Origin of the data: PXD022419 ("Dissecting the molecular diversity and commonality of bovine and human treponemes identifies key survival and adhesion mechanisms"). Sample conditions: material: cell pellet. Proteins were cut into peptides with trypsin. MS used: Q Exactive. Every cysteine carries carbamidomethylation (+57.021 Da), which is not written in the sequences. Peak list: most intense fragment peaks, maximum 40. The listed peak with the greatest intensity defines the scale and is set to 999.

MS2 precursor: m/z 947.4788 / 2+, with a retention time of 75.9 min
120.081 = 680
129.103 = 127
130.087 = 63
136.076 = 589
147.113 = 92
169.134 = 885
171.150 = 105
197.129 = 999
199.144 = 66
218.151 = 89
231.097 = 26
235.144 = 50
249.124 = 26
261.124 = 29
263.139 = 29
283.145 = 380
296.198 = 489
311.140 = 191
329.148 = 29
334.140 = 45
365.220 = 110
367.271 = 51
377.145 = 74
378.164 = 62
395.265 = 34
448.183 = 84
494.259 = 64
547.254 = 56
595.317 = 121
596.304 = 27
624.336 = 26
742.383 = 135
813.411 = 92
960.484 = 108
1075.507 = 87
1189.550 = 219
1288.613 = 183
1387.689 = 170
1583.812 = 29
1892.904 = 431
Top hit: FYPVVVNDFAFTEFAK
Certainty: confident, 99%
Mods: none | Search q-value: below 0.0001 | Source protein: Amidohydrolase (cpsA, A0A0B7GQX8) | Observed mass: 1892.943 Da | Order not fixed by the main ion series: F1-Y2, P3-V4
Fragment matches: F immonium 120.081; y(1)-18 129.103; y(1)-17 130.087; Y immonium 136.076; y(1) 147.113; int. PV-28 169.134; int. VV-28 171.150; int. PV 197.129; int. VV 199.144; y(2) 218.151; int. TE 231.097; int. FT 249.124; int. YP 261.124; a(2) 283.145; int. PVV 296.198; b(2) 311.140; int. VND 329.148; int. DFA 334.140; y(3) 365.220; int. NDF 377.145; int. FTE 378.164; int. PVVV 395.265; int. NDFA 448.183; y(4) 494.259; y(5) 595.317; int. PVVVND 624.336; y(6) 742.383; y(7) 813.411; y(8) 960.484; y(9) 1075.507; y(10) 1189.550; y(11) 1288.613; y(12) 1387.689; y(14) 1583.812